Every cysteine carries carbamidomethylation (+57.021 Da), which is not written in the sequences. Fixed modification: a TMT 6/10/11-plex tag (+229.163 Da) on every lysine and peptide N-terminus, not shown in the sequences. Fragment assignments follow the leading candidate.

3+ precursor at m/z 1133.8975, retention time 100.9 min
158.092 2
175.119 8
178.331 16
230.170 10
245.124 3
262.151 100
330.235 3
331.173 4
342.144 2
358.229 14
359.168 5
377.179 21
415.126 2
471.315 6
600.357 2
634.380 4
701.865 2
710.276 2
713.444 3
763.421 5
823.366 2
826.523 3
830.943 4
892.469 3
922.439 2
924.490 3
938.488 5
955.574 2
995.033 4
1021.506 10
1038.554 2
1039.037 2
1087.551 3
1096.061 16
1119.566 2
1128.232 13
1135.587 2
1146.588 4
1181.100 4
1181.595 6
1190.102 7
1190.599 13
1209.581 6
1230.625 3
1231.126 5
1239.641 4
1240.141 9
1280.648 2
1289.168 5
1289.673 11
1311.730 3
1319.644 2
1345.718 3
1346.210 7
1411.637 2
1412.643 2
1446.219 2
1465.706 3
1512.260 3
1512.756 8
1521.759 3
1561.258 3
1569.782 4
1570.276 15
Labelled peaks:
y2 262.15
y3 377.18
b16^2 1096.06
b25^2 isotope 1570.28
b1 358.23
b18^2 isotope 1190.60
precursor-17^3 1128.23
b20^2 isotope 1289.67
cleaved tag 230.17
b6 1021.51
b19^2 isotope 1240.14
b24^2 isotope 1512.76
y1 175.12
b18^2 1190.10
b21^2 isotope 1346.21
b18-17^2 1181.60
b2 471.32
y11 1209.58
b13^2 938.49
b20^2 1289.17
b4 763.42
y3-18 359.17
b19-17^2 1231.13
b19^2 1239.64
b25^2 1569.78
b11^2 830.94
b14^2 995.03
b3 634.38
b18-18^2 1181.10
b17^2 1146.59
a1 330.24
y2-17 245.12
b5 892.47
b25-17^2 1561.26
b21^2 1345.72
b24^2 1512.26
b16-17^2 1087.55
b19-18^2 1230.63
y8 922.44
y7 823.37
y6 710.28
b9-17^2 701.87
y13 isotope 1412.64
y1-17 158.09
b20-17^2 1280.65
b15^2 1038.55
b23-17^2 1446.22
y13 1411.64
Sequence: QLYEEEIRELQSQISDTSVVLSMDN[+0.9840]SR
Probability correct: 99%
PTMs: deamidation on N25
Precursor error: -0.2 ppm
Explained intensity: 88%
Bond coverage: 19 of 26
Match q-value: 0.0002

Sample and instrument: Sampled organism(s): Homo sapiens. The sample: material: cultured cells. The protease used was trypsin. The spectra come from Orbitrap Fusion Lumos, and fragmentation was by HCD.